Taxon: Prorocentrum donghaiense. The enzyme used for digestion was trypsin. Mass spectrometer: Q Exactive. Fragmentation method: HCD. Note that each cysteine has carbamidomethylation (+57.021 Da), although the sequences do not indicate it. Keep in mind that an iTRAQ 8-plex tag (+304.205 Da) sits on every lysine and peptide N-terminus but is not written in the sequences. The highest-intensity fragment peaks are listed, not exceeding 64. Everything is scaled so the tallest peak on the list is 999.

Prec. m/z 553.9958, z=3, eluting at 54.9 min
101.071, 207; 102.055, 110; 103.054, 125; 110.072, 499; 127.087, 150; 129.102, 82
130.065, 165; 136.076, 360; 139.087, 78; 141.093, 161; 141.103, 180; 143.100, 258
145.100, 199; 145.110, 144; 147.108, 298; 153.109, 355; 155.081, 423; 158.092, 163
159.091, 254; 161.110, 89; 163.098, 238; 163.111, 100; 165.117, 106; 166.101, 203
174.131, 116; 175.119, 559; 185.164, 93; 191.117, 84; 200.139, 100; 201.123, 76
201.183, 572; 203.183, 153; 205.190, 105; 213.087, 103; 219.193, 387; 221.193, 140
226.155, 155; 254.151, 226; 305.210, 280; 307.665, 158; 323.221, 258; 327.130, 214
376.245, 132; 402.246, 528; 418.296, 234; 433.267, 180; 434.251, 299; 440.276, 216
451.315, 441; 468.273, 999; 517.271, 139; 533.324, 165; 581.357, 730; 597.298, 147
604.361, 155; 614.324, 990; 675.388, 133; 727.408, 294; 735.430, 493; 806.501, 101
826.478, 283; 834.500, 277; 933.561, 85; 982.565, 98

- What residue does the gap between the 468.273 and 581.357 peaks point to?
  It works out to 113.084, which fits leucine or isoleucine (L/I) (residue mass 113.084).

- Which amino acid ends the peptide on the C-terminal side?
  Arginine, i.e. R.

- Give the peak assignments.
  127.087 int. PG-CO | 136.076 imm(Y) | 155.081 int. PG | 158.092 y1-NH3 | 175.119 y1 | 213.087 int. PD | 254.151 int. PGV | 305.210 cleaved tag | 307.665 y5^2 | 327.130 int. PDN | 402.246 y3 | 440.276 a1 | 468.273 b1 | 517.271 y4 | 581.357 b2 | 597.298 y5-NH3 | 614.324 y5 | 727.408 y6 | 735.430 b4 | 806.501 a5 | 826.478 y7 | 834.500 b5 | 933.561 b6 | 982.565 y9

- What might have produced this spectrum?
  YLPGVVLPDNIR 0.99